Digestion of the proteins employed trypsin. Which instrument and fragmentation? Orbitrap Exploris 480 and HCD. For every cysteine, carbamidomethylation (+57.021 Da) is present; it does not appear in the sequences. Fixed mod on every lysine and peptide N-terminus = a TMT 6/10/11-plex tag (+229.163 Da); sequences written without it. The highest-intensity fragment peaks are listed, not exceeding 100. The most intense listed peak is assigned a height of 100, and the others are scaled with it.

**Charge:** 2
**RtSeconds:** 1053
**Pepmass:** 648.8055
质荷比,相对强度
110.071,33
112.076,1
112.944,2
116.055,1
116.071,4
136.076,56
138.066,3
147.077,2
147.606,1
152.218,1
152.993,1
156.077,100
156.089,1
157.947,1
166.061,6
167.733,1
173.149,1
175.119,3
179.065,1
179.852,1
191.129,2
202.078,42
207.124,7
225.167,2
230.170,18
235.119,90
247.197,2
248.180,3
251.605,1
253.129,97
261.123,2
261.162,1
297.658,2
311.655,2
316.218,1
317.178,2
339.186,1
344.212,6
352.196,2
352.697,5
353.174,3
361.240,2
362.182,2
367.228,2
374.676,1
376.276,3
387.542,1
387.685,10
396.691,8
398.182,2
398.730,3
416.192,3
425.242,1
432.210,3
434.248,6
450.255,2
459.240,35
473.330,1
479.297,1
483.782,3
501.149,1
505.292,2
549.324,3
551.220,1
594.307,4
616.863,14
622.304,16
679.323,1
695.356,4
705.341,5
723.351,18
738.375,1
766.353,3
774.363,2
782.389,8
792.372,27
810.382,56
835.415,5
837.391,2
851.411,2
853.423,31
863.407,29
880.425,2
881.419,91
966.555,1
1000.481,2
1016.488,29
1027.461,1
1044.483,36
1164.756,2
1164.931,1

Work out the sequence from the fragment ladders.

Given a precursor m/z of 648.8055 and a charge of 2+, the neutral mass equals 1295.596 Da.

y ions, from the C-terminus, starting at water plus a proton (19.018):
y1 156.077: +137.059 = H
y2 253.129: +97.052 = P
y3 416.192: +163.063 = Y
Gap between the last y ion and the whole peptide (MH+): 880.41 = a stretch that the mass alone does not identify

The b ions, taken from the N-terminus, build up from a proton (1.007):
b1 344.212: +343.205 = N with the terminal +229.16
b2 459.240: +115.028 = D
b3 622.304: +163.064 = Y
b4 723.351: +101.047 = T
b5 810.382: +87.031 = S
b6 881.419: +71.037 = A
b7 1044.483: +163.064 = Y
Difference between MH+ less water and the last b ion: 234.11 = perhaps A + Y, or F + S, or H + P (order unknown)

The matching sequence is NDYTSAYPH, which has a calculated mass of 1295.599 Da.

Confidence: 99%
Fragment assignments:
m/z 156.08: y1
m/z 253.13: y2
m/z 881.42: b6
m/z 235.12: y2-H2O
m/z 810.38: b5
m/z 136.08: immonium Y
m/z 1044.48: b7
m/z 459.24: b2
m/z 110.07: immonium H
m/z 853.42: a6
m/z 1016.49: a7
m/z 863.41: b6-H2O
m/z 792.37: b5-H2O
m/z 723.35: b4
m/z 230.17: cleaved tag
m/z 622.30: b3
m/z 782.39: a5
m/z 344.21: b1
m/z 705.34: b4-H2O
m/z 695.36: a4
m/z 594.31: a3
m/z 416.19: y3
m/z 138.07: y1-H2O
m/z 261.12: internal YP
m/z 398.18: y3-H2O
m/z 1027.46: b7-NH3
m/z 316.22: a1